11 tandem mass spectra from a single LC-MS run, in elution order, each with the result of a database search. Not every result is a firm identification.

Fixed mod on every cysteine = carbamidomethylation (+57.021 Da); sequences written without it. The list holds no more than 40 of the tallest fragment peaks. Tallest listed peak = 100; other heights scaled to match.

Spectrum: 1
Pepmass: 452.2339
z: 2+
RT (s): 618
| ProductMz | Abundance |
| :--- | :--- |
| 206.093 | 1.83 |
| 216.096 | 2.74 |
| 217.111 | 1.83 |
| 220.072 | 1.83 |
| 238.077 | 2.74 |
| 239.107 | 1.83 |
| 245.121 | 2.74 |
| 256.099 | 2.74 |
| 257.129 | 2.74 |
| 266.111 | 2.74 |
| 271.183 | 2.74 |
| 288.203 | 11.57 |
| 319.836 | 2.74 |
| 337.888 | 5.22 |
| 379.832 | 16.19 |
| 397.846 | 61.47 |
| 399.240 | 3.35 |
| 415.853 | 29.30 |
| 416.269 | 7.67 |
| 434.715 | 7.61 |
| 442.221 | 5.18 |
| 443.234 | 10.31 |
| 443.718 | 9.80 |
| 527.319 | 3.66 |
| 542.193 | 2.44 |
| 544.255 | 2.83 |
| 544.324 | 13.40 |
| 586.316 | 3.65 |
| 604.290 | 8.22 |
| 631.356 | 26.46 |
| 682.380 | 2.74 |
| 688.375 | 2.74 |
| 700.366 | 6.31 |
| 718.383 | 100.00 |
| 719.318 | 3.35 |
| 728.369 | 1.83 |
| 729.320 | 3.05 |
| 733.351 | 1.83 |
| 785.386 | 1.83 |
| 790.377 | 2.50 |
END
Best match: GQSSQQLR
Confidence: 95%
Peak assignments: 245.121 [a3]; 256.099 [b3-NH3]; 271.183 [y2-NH3]; 288.203 [y2]; 399.240 [y3-NH3]; 416.269 [y3]; 443.234 [p-H2O++]; 443.718 [p-NH3++]; 544.324 [y4]; 631.356 [y5]; 700.366 [y6-H2O]; 718.383 [y6]

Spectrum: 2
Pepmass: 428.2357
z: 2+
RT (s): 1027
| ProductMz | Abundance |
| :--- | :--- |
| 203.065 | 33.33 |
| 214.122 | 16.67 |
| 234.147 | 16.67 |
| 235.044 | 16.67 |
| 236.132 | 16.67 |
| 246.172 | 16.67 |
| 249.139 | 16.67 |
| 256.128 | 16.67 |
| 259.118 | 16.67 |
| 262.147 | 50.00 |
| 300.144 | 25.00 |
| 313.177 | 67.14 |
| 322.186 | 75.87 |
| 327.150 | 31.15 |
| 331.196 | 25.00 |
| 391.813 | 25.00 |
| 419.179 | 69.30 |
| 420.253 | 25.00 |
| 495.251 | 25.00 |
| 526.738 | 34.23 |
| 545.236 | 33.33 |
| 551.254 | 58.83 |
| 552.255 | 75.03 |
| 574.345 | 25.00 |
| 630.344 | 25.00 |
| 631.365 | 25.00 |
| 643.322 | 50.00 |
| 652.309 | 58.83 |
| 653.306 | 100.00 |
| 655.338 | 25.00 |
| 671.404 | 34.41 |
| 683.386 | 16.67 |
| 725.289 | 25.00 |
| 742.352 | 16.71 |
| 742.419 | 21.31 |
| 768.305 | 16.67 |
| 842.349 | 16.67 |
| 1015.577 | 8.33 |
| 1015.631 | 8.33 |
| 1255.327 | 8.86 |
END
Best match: no reliable match

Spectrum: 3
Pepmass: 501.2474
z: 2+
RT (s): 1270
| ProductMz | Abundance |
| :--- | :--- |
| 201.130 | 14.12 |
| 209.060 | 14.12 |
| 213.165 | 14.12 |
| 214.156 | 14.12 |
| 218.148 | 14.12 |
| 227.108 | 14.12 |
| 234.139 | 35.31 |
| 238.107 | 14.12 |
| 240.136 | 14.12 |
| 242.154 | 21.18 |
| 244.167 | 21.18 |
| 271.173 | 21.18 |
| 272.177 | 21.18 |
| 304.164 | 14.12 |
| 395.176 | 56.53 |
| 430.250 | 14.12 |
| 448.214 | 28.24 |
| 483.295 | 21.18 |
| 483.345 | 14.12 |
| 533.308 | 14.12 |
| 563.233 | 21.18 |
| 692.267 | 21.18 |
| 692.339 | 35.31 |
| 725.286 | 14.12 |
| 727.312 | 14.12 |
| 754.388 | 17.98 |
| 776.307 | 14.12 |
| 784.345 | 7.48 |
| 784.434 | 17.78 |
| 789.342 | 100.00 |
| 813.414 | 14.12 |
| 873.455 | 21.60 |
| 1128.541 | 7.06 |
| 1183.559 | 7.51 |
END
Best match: VLPEDGSER
Confidence: 70%
Peak assignments: 213.165 [b2]; 304.164 [y2]; 395.176 [y7++]; 448.214 [y4]; 563.233 [y5]; 789.342 [y7]

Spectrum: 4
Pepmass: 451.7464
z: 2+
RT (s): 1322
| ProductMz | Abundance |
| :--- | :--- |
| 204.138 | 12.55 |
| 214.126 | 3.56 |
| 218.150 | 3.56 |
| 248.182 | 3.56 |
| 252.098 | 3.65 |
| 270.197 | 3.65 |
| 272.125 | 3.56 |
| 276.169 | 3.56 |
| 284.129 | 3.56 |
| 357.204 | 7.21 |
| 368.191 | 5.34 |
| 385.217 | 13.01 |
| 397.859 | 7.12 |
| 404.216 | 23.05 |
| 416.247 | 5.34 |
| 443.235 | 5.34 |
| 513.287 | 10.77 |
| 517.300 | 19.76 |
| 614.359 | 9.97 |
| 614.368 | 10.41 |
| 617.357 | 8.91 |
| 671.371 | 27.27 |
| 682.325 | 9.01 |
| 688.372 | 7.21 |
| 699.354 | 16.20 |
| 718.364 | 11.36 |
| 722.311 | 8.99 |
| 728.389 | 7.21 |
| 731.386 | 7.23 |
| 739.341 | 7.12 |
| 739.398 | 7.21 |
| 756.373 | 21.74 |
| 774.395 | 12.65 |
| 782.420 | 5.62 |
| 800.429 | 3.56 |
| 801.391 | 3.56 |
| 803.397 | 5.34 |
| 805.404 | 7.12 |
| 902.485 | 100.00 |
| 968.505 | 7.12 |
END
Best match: LRDQWGK
Confidence: 55%
Peak assignments: 204.138 [y2]; 270.197 [b2]; 368.191 [b3-NH3]; 385.217 [b3]; 443.235 [p-NH3++]; 513.287 [b4]; 671.371 [a5]; 682.325 [b5-NH3]; 699.354 [b5]; 728.389 [a6]; 739.341 [b6-NH3]; 756.373 [b6]; 902.485 [p]

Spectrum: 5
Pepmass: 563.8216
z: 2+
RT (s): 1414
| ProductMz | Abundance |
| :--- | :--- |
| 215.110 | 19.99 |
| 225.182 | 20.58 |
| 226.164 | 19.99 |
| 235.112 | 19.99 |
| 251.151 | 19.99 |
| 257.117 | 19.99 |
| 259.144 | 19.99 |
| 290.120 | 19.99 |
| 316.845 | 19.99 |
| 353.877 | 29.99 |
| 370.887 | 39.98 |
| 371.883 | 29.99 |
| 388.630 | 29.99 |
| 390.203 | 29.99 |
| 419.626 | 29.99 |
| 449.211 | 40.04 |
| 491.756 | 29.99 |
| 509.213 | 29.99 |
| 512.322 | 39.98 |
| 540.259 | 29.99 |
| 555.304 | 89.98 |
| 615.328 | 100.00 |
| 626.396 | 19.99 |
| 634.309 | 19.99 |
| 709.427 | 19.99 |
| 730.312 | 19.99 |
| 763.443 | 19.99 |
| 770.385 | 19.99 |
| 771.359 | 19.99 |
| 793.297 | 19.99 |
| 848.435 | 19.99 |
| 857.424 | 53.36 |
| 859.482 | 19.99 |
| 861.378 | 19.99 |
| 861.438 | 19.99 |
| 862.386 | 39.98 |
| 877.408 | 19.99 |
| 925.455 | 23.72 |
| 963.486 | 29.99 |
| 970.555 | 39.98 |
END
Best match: unassigned

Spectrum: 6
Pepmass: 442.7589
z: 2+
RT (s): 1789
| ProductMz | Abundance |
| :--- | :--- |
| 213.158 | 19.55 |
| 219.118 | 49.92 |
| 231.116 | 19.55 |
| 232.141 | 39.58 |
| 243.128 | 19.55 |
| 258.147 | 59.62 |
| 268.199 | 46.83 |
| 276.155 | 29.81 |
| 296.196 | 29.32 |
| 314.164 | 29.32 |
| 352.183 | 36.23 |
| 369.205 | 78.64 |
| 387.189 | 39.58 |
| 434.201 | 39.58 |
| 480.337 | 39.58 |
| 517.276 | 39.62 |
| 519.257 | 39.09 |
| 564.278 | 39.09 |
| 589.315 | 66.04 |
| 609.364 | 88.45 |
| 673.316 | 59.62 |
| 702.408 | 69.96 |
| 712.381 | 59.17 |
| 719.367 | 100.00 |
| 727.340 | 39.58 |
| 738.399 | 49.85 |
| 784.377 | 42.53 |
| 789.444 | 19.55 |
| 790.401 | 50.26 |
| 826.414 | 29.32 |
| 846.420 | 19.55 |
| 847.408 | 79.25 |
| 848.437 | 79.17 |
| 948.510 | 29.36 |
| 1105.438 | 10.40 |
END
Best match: no peptide assigned

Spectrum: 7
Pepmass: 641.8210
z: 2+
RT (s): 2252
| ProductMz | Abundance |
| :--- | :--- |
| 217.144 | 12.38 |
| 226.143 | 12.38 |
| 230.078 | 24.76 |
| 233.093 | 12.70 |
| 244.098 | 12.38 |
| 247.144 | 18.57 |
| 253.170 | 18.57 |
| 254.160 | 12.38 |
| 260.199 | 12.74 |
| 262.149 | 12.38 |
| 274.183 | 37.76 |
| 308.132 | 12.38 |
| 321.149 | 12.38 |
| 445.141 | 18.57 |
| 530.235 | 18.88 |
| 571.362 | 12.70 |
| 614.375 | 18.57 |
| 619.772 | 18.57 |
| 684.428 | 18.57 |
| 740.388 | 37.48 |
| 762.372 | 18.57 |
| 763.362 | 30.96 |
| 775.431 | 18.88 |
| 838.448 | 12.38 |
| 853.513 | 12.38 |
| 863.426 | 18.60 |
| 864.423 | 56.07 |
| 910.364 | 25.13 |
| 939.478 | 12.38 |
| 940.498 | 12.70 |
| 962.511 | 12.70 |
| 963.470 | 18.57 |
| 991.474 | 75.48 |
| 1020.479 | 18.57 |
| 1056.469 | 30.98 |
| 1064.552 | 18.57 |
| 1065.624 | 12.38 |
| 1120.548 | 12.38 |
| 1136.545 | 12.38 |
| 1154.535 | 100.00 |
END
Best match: KYMEDNELLK
Confidence: 75%
Peak assignments: 260.199 [y2]; 910.364 [b7]; 991.474 [y8]; 1136.545 [b9]; 1154.535 [y9]

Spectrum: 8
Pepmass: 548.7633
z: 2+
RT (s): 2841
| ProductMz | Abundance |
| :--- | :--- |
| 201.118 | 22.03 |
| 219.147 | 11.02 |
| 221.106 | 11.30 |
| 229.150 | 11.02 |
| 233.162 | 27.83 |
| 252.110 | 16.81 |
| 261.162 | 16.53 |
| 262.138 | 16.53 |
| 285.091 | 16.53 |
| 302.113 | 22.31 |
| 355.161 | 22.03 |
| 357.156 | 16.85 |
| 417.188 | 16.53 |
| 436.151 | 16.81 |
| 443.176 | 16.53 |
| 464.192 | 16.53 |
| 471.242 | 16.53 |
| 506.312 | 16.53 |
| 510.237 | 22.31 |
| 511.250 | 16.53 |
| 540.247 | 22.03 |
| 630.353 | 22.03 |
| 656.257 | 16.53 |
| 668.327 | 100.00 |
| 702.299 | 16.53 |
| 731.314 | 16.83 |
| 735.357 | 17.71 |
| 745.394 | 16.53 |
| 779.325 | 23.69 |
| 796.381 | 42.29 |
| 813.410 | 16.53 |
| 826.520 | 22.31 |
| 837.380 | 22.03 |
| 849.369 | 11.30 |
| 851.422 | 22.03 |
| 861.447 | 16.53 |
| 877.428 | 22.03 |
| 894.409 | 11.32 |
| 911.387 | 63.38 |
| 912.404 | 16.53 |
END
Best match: no peptide assigned

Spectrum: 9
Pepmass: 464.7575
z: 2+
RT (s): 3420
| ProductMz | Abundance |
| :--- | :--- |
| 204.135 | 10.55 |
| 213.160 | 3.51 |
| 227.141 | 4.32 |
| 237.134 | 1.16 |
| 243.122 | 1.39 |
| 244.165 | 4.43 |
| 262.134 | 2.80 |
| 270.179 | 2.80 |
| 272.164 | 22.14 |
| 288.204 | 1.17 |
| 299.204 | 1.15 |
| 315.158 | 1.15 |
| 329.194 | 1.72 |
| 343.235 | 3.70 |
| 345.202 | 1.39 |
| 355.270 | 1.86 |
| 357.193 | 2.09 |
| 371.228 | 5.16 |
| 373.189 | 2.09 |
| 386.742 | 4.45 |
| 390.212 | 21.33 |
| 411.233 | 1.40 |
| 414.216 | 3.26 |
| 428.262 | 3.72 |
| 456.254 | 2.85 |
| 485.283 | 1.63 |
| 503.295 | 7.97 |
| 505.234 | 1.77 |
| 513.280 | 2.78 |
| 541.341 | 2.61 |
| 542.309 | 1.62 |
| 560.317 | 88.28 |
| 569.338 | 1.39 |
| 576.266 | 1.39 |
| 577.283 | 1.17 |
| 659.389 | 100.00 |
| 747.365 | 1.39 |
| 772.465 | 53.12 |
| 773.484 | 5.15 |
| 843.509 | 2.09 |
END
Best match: not identified

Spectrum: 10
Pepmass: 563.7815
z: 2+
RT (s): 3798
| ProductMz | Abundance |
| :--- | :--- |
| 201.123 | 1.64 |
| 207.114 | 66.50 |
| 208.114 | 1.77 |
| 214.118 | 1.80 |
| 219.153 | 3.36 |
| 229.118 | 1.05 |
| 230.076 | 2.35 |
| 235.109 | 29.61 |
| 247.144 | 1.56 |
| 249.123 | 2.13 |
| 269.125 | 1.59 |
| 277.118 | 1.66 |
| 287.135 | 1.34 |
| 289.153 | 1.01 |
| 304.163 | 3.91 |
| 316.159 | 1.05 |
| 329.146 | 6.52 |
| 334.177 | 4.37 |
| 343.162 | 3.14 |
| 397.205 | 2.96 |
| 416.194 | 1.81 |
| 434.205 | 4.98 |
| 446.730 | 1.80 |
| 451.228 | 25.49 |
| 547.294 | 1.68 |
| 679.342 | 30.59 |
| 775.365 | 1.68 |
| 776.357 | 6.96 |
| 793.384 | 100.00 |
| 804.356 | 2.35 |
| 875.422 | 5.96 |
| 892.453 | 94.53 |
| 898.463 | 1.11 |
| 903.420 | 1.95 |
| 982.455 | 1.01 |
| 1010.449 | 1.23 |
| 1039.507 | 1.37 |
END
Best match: no confident match

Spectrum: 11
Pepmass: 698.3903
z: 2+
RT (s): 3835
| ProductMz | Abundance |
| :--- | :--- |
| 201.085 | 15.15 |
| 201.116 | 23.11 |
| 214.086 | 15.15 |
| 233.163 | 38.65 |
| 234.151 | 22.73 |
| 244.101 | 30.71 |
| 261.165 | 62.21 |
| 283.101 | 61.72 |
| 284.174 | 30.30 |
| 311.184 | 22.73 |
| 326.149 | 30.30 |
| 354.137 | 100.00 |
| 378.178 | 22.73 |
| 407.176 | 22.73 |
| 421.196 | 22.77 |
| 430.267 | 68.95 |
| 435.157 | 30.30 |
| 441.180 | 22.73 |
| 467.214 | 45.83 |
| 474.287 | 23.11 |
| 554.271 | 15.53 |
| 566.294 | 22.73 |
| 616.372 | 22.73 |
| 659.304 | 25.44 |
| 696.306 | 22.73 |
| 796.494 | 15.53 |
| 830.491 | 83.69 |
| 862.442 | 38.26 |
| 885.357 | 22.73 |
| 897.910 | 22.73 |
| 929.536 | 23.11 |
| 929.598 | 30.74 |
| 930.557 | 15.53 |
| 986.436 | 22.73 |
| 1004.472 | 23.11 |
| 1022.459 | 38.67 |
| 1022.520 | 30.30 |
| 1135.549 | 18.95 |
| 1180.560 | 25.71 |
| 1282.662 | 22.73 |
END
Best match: [Gln->pyro-Glu]-QGNALVTLSVPVSK
Confidence: 55%
Peak assignments: 283.101 [b3]; 354.137 [b4]; 430.267 [y4]; 566.294 [b6]; 616.372 [y6]; 830.491 [y8]

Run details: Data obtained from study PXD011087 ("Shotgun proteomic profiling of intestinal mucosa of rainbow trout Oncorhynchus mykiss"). This sample is of Oncorhynchus mykiss origin. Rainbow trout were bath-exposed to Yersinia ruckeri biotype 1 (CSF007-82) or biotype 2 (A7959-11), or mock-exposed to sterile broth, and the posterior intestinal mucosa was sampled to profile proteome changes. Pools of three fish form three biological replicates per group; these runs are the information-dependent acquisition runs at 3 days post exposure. Recorded for this sample: material: posterior intestinal mucosa; treatment: Yersinia ruckeri biotype 2 (A7959-11) bath exposure; time: 3 days post exposure; extract: FASP tryptic digest. Protease used: trypsin. Acquisition instrument: TripleTOF 5600.